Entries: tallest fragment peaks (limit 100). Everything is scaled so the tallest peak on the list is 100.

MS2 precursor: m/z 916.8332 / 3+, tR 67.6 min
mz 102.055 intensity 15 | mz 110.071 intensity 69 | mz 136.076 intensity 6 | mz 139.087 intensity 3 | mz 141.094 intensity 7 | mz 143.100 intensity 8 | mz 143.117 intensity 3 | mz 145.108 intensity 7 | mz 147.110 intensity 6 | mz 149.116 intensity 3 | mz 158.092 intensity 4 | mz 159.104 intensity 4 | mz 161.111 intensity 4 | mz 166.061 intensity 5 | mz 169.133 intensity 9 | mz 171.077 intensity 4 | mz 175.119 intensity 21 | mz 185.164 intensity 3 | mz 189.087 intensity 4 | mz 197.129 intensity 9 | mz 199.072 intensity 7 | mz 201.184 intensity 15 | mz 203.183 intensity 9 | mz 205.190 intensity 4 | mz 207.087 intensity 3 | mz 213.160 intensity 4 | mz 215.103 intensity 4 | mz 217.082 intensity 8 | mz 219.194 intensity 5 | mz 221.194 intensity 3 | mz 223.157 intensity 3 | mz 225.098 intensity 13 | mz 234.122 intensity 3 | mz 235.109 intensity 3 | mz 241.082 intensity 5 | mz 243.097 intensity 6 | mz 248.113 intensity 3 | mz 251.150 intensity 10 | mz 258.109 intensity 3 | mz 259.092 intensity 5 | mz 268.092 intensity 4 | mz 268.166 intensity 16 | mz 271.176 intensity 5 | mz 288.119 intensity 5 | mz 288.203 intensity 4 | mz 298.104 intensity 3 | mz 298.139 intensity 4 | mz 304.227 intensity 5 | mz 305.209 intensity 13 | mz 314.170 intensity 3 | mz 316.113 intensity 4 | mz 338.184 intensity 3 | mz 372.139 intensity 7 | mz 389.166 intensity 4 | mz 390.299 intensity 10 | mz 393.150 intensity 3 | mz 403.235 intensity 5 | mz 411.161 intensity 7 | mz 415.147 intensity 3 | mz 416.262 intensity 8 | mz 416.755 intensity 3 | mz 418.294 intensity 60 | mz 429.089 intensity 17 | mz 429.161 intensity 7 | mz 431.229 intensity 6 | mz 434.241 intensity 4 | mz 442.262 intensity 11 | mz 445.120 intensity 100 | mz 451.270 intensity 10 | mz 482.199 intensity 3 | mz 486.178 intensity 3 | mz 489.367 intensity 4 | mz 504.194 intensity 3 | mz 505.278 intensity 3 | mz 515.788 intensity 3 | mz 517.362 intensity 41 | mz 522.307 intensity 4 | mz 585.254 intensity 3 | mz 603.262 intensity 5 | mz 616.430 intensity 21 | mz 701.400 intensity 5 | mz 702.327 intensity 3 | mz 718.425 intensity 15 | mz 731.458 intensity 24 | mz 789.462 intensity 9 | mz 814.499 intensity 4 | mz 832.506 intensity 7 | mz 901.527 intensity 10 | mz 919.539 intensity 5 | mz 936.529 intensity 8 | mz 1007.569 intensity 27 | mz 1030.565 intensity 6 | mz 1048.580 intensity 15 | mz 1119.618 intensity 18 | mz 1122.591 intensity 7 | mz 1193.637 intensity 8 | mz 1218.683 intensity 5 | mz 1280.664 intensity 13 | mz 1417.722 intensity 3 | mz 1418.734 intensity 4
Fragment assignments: 102.06 E immonium, 110.07 H immonium, 136.08 Y immonium, 158.09 y1-NH3, 169.13 internal PV-CO, 171.08 internal TS-H2O, 175.12 y1, 185.16 internal VI-CO, 189.09 internal TS, 197.13 internal PV, 199.07 internal DT-H2O, 207.09 internal HS-H2O, 213.16 internal VI, 215.10 internal VD, 217.08 internal DT, 223.16 internal IH-CO, 225.10 internal HS, 235.11 internal AY, 251.15 internal IH, 258.11 internal ADA, 268.17 internal APV, 271.18 y2-NH3, 288.12 internal SEA, 288.20 y2, 305.21 intact tag, 314.17 internal VVD, 338.18 internal IHS, 389.17 internal TSEA, 390.30 a1, 411.16 internal HSAD, 418.29 b1, 431.23 internal PVAY, 434.24 y3-NH3, 451.27 y3, 489.37 a2, 505.28 y4-NH3, 517.36 b2, 522.31 y4, 616.43 b3, 701.40 y6-NH3, 718.43 y6, 731.46 b4, 789.46 y7, 814.50 b5-H2O, 832.51 b5, 901.53 b6-H2O, 919.54 b6, 936.53 y8, 1007.57 y9, 1030.57 b7-H2O, 1048.58 b7, 1119.62 b8, 1122.59 y10, 1193.64 y11, 1218.68 b9, 1280.66 y12, 1417.72 y13, 1418.73 y13 isotope
Leading candidate: [iTRAQ8plex]-IVVDTSEAVIHSADAFAPVAYLR (0.99)
Theoretical neutral mass: 2747.4801 Da
Error: -0.8 ppm
Cleavages seen: 21 of 22
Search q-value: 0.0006
Source protein: Diphthine--ammonia ligase (Dph6, Q5M9F5)
Protein positions: 219-241
Neutral mass: 2747.478 Da
Stretches of unproven order: P18-V19

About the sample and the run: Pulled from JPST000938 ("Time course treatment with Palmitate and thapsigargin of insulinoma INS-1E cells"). The sample is from Rattus rattus. Sample details: material: INS-1E insulinoma cells; strain: INS-1E. The proteins were cleaved with trypsin. Precursors were fragmented using HCD; instrument: LTQ Orbitrap Velos.